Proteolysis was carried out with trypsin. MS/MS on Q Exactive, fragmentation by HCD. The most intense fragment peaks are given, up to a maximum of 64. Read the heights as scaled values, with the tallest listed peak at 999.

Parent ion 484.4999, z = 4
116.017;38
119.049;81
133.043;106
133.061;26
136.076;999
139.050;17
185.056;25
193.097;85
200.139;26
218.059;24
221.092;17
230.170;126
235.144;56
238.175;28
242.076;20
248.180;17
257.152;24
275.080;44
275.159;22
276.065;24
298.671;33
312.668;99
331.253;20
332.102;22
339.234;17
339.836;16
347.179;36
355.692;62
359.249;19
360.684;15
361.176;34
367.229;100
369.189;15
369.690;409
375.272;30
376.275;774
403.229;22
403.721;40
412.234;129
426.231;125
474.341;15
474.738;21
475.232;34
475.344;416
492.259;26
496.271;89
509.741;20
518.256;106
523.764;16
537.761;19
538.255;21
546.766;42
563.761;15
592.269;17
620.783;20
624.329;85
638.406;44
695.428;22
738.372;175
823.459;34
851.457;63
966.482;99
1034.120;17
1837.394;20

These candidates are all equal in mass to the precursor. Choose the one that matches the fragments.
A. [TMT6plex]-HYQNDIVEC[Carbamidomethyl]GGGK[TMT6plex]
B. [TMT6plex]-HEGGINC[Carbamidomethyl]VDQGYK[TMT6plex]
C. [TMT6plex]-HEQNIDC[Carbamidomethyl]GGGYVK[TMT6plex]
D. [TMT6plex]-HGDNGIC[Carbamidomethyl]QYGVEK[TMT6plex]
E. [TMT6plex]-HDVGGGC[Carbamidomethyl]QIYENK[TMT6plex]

C fits best.

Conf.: firm
Marked peaks: 133.043 imm. C(cam), 136.076 imm. Y, 193.097 internal GY-CO, 218.059 internal C[Carbamidomethyl]G, 221.092 internal GY, 230.170 cleaved tag, 238.175 y2^2, 275.080 internal C[Carbamidomethyl]GG, 276.065 internal DC[Carbamidomethyl], 312.668 b3^2, 332.102 internal C[Carbamidomethyl]GGG, 339.234 a1, 359.249 y1-NH3, 360.684 b4-H2O^2, 361.176 b4-NH3^2, 367.229 b1, 369.690 b4^2, 376.275 y1, 426.231 b5^2, 474.738 b6-H2O^2, 475.232 b6-NH3^2, 475.344 y2, 496.271 b2, 563.761 b7^2, 592.269 b8^2, 620.783 b9^2, 624.329 b3, 638.406 y3, 695.428 y4, 738.372 b4, 823.459 a5, 851.457 b5, 966.482 b6